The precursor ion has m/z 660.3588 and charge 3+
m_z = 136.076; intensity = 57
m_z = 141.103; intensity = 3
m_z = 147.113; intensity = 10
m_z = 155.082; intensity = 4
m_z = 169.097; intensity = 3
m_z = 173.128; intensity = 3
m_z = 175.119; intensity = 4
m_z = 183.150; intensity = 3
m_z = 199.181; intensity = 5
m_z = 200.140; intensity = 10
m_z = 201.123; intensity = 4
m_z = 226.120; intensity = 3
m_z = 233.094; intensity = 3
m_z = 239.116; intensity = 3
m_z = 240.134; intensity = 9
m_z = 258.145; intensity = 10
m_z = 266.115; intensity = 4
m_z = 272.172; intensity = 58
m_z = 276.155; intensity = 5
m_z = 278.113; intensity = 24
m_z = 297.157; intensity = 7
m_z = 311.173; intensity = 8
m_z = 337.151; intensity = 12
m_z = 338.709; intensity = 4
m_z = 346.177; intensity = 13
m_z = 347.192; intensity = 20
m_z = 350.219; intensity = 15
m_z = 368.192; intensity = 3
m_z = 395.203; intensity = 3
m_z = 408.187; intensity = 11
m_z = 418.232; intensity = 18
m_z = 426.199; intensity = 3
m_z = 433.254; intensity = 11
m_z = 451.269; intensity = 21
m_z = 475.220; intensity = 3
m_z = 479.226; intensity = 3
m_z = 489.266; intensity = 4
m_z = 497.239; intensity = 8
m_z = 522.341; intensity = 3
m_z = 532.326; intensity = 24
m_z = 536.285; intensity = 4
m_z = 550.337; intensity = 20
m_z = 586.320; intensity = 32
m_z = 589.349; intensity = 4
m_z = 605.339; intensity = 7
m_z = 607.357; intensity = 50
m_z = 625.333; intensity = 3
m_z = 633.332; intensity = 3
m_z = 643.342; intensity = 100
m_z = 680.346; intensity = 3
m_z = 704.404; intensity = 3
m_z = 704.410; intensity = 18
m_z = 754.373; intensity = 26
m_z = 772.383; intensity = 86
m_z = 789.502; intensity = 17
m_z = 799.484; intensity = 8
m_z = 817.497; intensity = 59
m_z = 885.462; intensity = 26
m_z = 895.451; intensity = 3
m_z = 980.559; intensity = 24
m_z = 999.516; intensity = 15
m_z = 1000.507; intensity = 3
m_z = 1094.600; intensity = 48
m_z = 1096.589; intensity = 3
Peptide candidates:
* VIHTVGPIYNIEGPAAAEK (confident, 99%)
Precursor error: +1.1 ppm
Matched intensity: 82%
Bond coverage: 16 of 18
Source protein: Macro domain-containing protein (BJF96_g5468, A0AA44WKA8)
Protein positions: 104-122
Precursor neutral mass: 1978.055 Da
Stretches of unproven order: V1-H3
Identified fragments:
147.113,y1
276.155,y2
347.192,y3
418.232,y4
489.266,y5
586.320,y6
643.342,y7
772.383,y8
885.462,y9
999.516,y10
350.219,b3
451.269,b4
550.337,b5
607.357,b6
704.410,b7
817.497,b8
980.559,b9
1094.600,b10
258.145,y2-18
625.333,y7-18
754.373,y8-18
433.254,b4-18
532.326,b5-18
589.349,b6-18
799.484,b8-18
522.341,a5
789.502,a8
141.103,int(PA-28)
155.082,int(GP)
169.097,int(PA)
173.128,int(TV-28)
201.123,int(TV)
226.120,int(GPA)
239.116,int(HT)
240.134,int(PAA)
278.113,int(YN)
297.157,int(GPAA)
311.173,int(PAAA)
395.203,int(HTVG)
136.076,imm. Y

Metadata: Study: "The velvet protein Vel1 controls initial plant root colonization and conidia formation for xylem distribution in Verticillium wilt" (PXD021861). The sample comes from Verticillium dahliae JR2. The sample: strain: JR2; material: mycelium; medium: potato dextrose medium; time: 72 h growth; extract: GFP-Trap affinity pull-down. Proteins were proteolysed with trypsin. Mass spectrometer: Q Exactive HF. Fragments with a clear isotope pattern were recalculated as singly charged ions.